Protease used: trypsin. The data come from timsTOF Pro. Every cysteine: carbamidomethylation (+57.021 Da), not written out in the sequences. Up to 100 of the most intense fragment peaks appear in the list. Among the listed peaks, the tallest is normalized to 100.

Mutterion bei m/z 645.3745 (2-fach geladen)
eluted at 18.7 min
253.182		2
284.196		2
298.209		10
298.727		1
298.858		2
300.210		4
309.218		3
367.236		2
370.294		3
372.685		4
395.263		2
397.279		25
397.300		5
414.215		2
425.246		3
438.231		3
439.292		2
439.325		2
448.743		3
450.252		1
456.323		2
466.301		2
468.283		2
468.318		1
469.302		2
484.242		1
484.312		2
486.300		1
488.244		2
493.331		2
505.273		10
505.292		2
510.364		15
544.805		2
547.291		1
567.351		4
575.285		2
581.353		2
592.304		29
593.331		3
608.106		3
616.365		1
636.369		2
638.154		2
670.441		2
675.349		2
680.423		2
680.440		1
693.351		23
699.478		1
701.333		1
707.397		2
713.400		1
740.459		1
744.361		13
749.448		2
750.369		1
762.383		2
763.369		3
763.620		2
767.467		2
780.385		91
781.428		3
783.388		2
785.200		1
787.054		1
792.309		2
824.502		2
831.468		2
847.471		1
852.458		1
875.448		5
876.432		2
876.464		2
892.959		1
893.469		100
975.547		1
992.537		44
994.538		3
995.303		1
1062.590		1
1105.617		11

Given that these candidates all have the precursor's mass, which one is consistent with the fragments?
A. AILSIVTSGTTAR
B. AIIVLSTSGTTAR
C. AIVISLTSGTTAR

B, that is, AIIVLSTSGTTAR. Matching the b and y ions to the spectrum gives 6 for A, 10 for B and 8 for C.

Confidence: near certain
Identified fragments:
b3	298.209
b4	397.279
y9-H2O²⁺	438.231
internal-IIVL	439.325
y5-NH3	488.244
y5	505.273
b5	510.364
y11-NH3²⁺	544.805
y6-NH3	575.285
y6	592.304
precursor-H2O²⁺	636.369
y7-H2O	675.349
b7-H2O	680.440
y7	693.351
y8-H2O	762.383
b8-H2O	767.467
y8	780.385
y9-H2O	875.448
y9-NH3	876.432
y9	893.469
y10	992.537
y11	1105.617